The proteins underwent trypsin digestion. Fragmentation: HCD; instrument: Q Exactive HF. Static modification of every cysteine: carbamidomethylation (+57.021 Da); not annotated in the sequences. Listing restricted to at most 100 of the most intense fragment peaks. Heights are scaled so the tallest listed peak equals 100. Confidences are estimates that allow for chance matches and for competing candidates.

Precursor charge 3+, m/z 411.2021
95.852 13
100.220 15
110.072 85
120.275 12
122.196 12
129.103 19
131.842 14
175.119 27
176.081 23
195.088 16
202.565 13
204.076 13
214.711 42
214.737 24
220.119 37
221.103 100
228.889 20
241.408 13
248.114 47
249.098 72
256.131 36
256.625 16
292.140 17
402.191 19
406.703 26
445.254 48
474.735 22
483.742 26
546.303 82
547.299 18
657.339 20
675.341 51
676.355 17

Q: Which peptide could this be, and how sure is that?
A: QHPGHETAAQR
Assignment confidence: 0.99

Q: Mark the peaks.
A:
  175.119 y1 +R
  445.254 y4 +AAQ
  546.303 y5 +T
  675.341 y6 +E
  406.703 y7²⁺ +H
  483.742 y9²⁺ +PG
  657.339 y6-H2O
  474.735 y9-H2O²⁺
  248.114 b2-H2O
  249.098 b2-NH3
  402.191 b4-H2O
  195.088 internal GH
  292.140 internal HPG
  110.072 immonium H

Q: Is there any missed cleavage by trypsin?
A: No missed sites.

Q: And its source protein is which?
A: Inosine-5'-monophosphate dehydrogenase (IMPDH1, F1N066, Bos taurus), residues 33 to 43 (shared; other genes: 1).

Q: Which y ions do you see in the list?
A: y1, y4, y5, y6, y7 and y9.